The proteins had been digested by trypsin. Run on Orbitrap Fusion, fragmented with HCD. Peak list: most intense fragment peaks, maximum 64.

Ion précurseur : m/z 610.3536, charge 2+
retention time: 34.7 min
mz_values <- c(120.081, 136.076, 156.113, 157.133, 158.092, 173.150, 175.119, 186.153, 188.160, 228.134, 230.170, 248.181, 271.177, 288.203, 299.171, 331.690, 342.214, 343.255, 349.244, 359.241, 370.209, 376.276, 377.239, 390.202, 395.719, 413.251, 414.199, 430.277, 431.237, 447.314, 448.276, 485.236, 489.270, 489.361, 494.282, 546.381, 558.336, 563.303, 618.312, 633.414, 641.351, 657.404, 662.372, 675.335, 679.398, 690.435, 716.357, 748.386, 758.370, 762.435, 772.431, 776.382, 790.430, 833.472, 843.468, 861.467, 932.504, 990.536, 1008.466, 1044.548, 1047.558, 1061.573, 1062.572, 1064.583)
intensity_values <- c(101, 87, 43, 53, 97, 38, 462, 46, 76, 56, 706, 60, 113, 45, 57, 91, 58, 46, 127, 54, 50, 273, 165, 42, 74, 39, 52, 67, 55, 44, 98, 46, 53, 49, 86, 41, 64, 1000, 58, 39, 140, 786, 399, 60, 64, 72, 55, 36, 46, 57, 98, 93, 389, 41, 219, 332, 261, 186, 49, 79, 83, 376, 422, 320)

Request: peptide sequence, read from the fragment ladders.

The precursor at m/z 610.3536, charge 2+, has a neutral mass of 1218.693 Da.

y ladder as read from the C-terminus, with water plus a proton (19.018) as the base:
y1 175.119: +156.101 = R
y2 288.203: +113.084 = L/I
y3 359.241: +71.038 = A
y4 430.277: +71.036 = A
y5 558.336: +128.059 = Q
y6 657.404: +99.068 = V
y7 772.431: +115.027 = D
y8 843.468: +71.037 = A
What remains between the final y ion and the whole peptide (MH+)? 376.23 = F with the terminal +229.16

b series from the N-terminal end, starting value H+ (1.007):
b1 377.239: +376.232 = F with the terminal +229.16
b2 448.276: +71.037 = A
b3 563.303: +115.027 = D
b4 662.372: +99.069 = V
b5 790.430: +128.058 = Q
b6 861.467: +71.037 = A
b7 932.504: +71.037 = A
End of the b ladder to MH+ - H2O: 269.19 = a gap, perhaps L/I + R

Peptide: [TMT6plex]-FADVQAAIR | calculated mass: 1218.692 Da. These steps cannot tell L from I.

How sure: 0.99
What each peak is:
* 563.303 = b3
* 657.404 = y6
* 230.170 = cleaved tag
* 175.119 = y1
* 662.372 = b4
* 790.430 = b5
* 861.467 = b6
* 932.504 = b7
* 843.468 = y8
* 377.239 = b1
* 349.244 = a1
* 271.177 = y2-NH3
* 120.081 = imm F
* 772.431 = y7
* 448.276 = b2
* 158.092 = y1-NH3
* 430.277 = y4
* 558.336 = y5
* 342.214 = y3-NH3
* 299.171 = internal-VQA
* 762.435 = a5
* 228.134 = internal-VQ
* 359.241 = y3
* 414.199 = internal-ADVQ
* 370.209 = internal-VQAA
* 288.203 = y2
* 833.472 = a6
* 413.251 = y4-NH3